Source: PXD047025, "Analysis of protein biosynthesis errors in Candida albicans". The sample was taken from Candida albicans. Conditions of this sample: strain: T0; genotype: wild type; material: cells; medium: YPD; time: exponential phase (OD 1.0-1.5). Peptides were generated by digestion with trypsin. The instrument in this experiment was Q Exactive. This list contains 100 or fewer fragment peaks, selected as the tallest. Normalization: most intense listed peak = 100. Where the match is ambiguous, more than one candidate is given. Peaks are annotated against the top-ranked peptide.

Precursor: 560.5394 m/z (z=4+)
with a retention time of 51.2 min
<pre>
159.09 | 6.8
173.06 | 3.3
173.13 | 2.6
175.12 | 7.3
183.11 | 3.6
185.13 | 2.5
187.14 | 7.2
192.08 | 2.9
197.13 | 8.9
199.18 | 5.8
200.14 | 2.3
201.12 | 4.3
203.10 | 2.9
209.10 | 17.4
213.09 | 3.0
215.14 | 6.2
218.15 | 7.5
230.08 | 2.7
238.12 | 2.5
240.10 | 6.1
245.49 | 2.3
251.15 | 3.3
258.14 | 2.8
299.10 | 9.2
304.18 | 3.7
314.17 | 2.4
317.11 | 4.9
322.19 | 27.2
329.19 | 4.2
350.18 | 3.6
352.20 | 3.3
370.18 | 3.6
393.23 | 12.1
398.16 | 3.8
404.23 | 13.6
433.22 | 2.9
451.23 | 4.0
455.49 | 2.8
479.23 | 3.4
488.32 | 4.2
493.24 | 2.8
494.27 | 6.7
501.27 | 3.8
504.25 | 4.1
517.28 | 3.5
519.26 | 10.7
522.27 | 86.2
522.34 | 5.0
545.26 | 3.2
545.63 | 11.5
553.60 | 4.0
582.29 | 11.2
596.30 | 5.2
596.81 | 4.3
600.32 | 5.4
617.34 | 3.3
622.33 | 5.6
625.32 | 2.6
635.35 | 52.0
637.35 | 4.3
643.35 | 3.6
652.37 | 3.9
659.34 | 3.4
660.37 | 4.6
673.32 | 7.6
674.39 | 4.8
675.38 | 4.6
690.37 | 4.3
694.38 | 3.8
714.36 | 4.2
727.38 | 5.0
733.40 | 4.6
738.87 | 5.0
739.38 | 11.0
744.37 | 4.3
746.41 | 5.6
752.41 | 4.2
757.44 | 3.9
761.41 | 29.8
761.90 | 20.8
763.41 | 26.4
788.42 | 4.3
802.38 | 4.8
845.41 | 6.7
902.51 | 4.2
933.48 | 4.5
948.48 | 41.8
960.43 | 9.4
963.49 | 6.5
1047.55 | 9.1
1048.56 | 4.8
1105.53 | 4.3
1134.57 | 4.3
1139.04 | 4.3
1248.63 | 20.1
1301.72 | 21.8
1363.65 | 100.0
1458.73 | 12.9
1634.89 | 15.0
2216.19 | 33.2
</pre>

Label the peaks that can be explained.
218.15,y2+
404.23,y3+
519.26,y4+
746.41,y6+
948.48,y8+
1047.55,y9+
1134.57,y10+
596.30,y11++
1248.63,y12+
1363.65,y13+
738.87,y14++
209.10,b2+
322.19,b3+
393.23,b4+
522.27,b5+
635.35,b6+
763.41,b7+
596.81,b12++
200.14,y2-H2O+
201.12,y2-NH3+
600.32,y5-H2O+
673.32,y13-H2O++
1458.73,y14-H2O+
304.18,b3-H2O+
504.25,b5-H2O+
617.34,b6-H2O+
494.27,a5+
173.06,int(N(deam)G)
185.13,int(LA)
230.08,int(N(deam)GG)
251.15,int(HL)
314.17,int(LAE)
317.11,int(N(deam)GGS)
451.23,int(HLAE)
159.09,imm(W)

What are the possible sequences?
{"AHLAEIQIN(deam)GGSVSDKVDWAK": "99%"}

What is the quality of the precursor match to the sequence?
The m/z should be 560.5393 in theory, so the error is +0.2 ppm.

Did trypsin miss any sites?
1, namely after K16.

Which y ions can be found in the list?
y2, y3, y4, y6, y8, y9, y10, y11, y12, y13 and y14.

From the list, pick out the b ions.
b2, b3, b4, b5, b6, b7 and b12.